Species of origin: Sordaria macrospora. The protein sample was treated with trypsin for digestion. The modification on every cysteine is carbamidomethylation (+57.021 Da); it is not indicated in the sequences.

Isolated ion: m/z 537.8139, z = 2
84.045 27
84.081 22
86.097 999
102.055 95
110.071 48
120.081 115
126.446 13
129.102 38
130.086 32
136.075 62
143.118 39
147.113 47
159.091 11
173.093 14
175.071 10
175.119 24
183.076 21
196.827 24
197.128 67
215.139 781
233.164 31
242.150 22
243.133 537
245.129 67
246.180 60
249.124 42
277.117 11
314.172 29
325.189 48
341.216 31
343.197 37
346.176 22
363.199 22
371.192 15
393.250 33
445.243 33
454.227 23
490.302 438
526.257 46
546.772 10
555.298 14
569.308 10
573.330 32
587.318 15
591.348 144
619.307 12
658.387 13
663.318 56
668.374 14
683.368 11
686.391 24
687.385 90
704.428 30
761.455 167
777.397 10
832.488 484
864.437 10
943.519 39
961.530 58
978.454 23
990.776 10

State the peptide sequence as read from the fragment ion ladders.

Converting the precursor at m/z 537.8139 (2+) to neutral mass gives 1073.613 Da.

With water plus a proton (19.018) as the starting point, the y ladder from the C-terminus reads:
y1 147.113: +128.095 = K
y2 246.180: +99.067 = V
y3 393.250: +147.070 = F
y4 490.302: +97.052 = P
y5 591.348: +101.046 = T
y6 704.428: +113.080 = L/I
y7 761.455: +57.027 = G
y8 832.488: +71.033 = A
y9 961.530: +129.042 = E
Subtracting the last y ion from MH+: 113.09 = L/I

b series, read from the N-terminus, starting from a proton (1.007):
b2 243.133: +242.126 = a gap that could be E + L/I, or K + N
b3 314.172: +71.039 = A
b4 371.192: +57.020 = G

The peptide LEAGITPFVK is the match, with a theoretical mass of 1073.612 Da. The ladders do not distinguish L from I.

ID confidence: very strong, 99%
Ions assigned:
imm E-H2O	84.045
imm K-NH3	84.081
imm L/I	86.097
imm E	102.055
imm F	120.081
y1-H2O	129.102
y1-NH3	130.086
y1	147.113
a2	215.139
int(AGI)	242.150
b2	243.133
int(PF)	245.129
y2	246.180
b3	314.172
a4	343.197
int(TPF)	346.176
b4	371.192
y3	393.250
int(TPFV)	445.243
y4	490.302
y5	591.348
y6	704.428
y7	761.455
y8	832.488
y9-H2O	943.519
y9	961.530